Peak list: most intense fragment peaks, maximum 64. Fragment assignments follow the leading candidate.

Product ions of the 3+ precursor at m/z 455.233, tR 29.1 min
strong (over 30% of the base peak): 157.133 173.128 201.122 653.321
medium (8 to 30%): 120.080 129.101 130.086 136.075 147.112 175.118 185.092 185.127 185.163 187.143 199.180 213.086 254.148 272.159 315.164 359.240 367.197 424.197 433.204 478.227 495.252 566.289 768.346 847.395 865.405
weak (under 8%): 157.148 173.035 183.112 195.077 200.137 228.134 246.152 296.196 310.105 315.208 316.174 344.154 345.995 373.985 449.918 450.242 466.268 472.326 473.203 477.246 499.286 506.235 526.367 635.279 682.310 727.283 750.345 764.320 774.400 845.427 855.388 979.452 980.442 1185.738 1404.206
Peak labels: 147.11 = y1, 367.20 = y3, 495.25 = y4, 566.29 = y5, 653.32 = y6, 768.35 = y7, 865.41 = y8, 433.20 = y8++, 979.45 = y9, 185.13 = b2, 272.16 = b3, 499.29 = b5, 129.10 = y1-H2O, 130.09 = y1-NH3, 477.25 = y4-H2O, 478.23 = y4-NH3, 750.35 = y7-H2O, 847.40 = y8-H2O, 424.20 = y8-H2O++, 254.15 = b3-H2O, 157.13 = a2, 173.13 = internal-IS-CO, 183.11 = internal-IS-H2O, 185.09 = internal-PD-CO, 200.14 = internal-IN-CO, 201.12 = internal-IS, 213.09 = internal-PD, 228.13 = internal-IN, 315.16 = internal-SIN, 344.15 = internal-SAQG, 136.08 = Y immonium
Match: AISINPDSAQGYK
How sure: 99%
Modifications: none
Calculated mass: 1362.6779 Da
From protein: STI1 domain-containing protein (hip-1, G5EE04)
Protein positions: 175-187
Species: Caenorhabditis elegans

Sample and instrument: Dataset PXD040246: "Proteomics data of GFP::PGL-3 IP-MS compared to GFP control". The sample originates from Caenorhabditis elegans. Recorded for this sample: material: embryos; treatment: heat stress (26 °C); extract: GFP-Trap immunoprecipitation. Cleaved with trypsin. Spectra from Orbitrap Exploris 480, fragmentation method HCD.